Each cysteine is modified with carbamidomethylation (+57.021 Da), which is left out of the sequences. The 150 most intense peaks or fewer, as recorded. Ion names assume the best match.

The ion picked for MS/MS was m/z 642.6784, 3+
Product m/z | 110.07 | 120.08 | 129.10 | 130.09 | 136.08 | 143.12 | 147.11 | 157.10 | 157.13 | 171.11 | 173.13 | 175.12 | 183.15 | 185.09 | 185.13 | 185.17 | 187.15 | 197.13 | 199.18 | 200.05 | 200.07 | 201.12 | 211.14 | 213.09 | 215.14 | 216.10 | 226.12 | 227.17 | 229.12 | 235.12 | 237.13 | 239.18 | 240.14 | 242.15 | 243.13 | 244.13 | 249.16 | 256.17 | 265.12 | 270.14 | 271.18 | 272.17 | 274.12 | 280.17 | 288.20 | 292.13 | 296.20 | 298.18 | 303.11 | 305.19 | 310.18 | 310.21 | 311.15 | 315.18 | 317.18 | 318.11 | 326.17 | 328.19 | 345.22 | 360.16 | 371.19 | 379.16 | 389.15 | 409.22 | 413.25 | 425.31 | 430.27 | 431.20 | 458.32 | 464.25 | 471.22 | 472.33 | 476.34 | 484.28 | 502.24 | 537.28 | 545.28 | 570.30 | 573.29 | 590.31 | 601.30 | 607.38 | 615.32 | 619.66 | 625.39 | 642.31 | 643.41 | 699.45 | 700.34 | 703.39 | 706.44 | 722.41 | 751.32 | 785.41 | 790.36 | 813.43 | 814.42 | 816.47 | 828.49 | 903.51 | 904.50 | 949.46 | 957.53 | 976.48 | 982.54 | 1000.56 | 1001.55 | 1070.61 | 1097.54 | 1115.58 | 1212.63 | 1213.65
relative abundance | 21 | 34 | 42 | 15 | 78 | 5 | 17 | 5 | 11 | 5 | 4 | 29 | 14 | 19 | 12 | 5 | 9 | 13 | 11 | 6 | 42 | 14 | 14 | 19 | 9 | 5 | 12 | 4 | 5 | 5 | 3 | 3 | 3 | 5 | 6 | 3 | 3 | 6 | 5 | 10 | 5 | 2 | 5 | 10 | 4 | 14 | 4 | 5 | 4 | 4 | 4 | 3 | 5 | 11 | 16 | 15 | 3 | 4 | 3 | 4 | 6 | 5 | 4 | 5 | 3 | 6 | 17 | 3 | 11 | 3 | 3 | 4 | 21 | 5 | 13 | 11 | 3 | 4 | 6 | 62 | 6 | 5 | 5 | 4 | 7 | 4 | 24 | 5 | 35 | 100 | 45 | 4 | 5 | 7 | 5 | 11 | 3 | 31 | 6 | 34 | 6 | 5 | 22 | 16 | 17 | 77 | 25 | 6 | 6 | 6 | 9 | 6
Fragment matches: 157.13 -> a2; 175.12 -> y1; 185.13 -> b2; 256.17 -> b3; 271.18 -> y2-NH3; 274.12 -> int(AAM); 280.17 -> int(PSI-H2O); 288.20 -> y2; 298.18 -> int(PSI); 303.11 -> int(CAA); 310.21 -> int(LVP); 318.11 -> int(AMD); 328.19 -> int(DLV); 360.16 -> int(MDL); 389.15 -> int(AAMD); 413.25 -> y4-NH3; 430.27 -> y4; 431.20 -> int(AMDL); 502.24 -> b5; 573.29 -> y5-NH3; 590.31 -> y5; 615.32 -> b6; 703.39 -> y6; 816.47 -> y7; 903.51 -> y8; 982.54 -> y9-H2O; 1000.56 -> y9; 1115.58 -> y10; 1212.63 -> y11
Sequences that fit:
1) LAAMDLVPDPSIICAALR (prob. 0.99)
PTMs: only the fixed ones
Theoretical neutral mass: 1925.0114 Da
Precursor error: +1.0 ppm
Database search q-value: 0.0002

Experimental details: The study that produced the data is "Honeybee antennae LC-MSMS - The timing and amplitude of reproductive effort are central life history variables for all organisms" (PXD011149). Organism of origin: Apis mellifera. Nurse bee antennae homogenized in liquid nitrogen, urea/thiourea/CHAPS lysis, trypsin digestion, high pH reversed-phase fractionation into 7 fractions; nano-LC-MS/MS on Q Exactive HF with EASY-nLC 1200; label-free quantification in PEAKS. Cleavage enzyme: trypsin.